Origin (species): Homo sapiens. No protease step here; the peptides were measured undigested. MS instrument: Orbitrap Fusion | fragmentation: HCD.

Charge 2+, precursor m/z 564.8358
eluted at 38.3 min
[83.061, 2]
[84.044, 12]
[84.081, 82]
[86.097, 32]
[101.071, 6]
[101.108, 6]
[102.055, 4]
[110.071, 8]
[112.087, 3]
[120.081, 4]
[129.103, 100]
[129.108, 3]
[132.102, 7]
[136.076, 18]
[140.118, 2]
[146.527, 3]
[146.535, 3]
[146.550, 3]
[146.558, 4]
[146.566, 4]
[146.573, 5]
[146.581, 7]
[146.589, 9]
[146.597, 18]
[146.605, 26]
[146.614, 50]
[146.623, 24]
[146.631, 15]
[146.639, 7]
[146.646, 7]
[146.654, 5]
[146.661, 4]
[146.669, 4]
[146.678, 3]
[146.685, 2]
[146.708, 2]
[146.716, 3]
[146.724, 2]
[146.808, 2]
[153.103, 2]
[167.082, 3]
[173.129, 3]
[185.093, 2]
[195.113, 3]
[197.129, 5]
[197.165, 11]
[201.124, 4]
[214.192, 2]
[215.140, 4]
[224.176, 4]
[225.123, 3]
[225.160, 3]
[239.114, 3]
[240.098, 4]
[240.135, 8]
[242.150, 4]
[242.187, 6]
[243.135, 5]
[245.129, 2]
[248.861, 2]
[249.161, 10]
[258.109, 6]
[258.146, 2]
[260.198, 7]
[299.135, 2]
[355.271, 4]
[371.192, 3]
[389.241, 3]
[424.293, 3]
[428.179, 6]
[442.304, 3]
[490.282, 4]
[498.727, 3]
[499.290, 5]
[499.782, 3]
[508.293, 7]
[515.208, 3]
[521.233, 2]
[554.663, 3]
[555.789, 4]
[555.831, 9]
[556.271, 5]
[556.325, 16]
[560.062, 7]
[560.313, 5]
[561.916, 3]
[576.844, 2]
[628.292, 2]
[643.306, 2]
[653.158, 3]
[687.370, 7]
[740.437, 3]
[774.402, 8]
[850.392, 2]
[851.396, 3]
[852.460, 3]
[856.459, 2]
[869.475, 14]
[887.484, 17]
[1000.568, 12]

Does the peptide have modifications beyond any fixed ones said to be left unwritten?
The answer is no.

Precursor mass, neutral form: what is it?
The calculation (m/z − 1.00728) × 2 returns 1127.657 Da.

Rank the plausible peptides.
1. KLLSPSNEKL (prob. 0.99)

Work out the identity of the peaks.
y1+ 132.102 | y2+ 260.198 | y3+ 389.241 | y6+ 687.370 | y7+ 774.402 | y8+ 887.484 | y9+ 1000.568 | b2+ 242.187 | b3+ 355.271 | b4+ 442.304 | b7+ 740.437 | b8+ 869.475 | b9++ 499.290 | b2-H2O+ 224.176 | b2-NH3+ 225.160 | b4-H2O+ 424.293 | b9-H2O++ 490.282 | a1+ 101.108 | a2+ 214.192 | parent-H2O++ 555.831 | parent-NH3++ 556.325 | int(PSN) 299.135 | int(PSNE) 428.179 | int(PSNEK) 556.271 | imm E-H2O 84.044 | imm K-NH3 84.081 | imm L/I 86.097 | imm E 102.055